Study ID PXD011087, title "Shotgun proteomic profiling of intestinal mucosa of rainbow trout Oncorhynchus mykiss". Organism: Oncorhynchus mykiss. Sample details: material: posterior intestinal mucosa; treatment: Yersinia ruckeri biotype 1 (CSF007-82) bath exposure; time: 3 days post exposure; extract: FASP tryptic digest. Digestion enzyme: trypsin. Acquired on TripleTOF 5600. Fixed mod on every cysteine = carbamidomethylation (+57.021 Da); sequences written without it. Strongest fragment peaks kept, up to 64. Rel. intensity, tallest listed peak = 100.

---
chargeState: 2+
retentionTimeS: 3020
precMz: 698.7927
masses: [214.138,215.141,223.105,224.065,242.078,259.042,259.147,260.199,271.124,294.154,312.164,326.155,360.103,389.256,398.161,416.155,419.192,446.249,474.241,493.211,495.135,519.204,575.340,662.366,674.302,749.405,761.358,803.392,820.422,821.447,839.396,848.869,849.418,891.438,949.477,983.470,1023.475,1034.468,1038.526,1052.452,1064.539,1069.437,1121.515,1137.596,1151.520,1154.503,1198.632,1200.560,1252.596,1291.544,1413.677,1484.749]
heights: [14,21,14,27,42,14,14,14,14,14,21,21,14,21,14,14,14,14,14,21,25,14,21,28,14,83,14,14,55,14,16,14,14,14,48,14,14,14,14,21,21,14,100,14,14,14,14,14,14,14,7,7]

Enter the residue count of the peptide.
Residue count: 12.

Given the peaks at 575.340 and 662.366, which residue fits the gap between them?
Observed difference: 87.026. Matching residue: serine (S). Residue mass: 87.032.

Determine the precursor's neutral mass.
That works out to 1395.571 Da: (m/z − 1.00728) × 2.

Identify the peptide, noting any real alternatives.
DCGDEASSWLTR
ID confidence: 0.99
Alternatives: -

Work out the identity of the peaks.
| m/z | ion |
|---|---|
| 389.256 | y3 |
| 575.340 | y4 |
| 662.366 | y5 |
| 749.405 | y6 |
| 803.392 | y7-NH3 |
| 820.422 | y7 |
| 949.477 | y8 |
| 1121.515 | y10 |

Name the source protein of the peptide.
Molybdenum cofactor sulfurase middle domain-containing protein (A0A8K9UJR1), residues 151 to 162; it is shared, with other genes numbering 1.

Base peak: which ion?
It is y10 at m/z 1121.515: the last 10 residues (GDEASSWLTR), charge 1+.

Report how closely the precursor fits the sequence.
-1.2 ppm, based on a calculated m/z of 698.7935.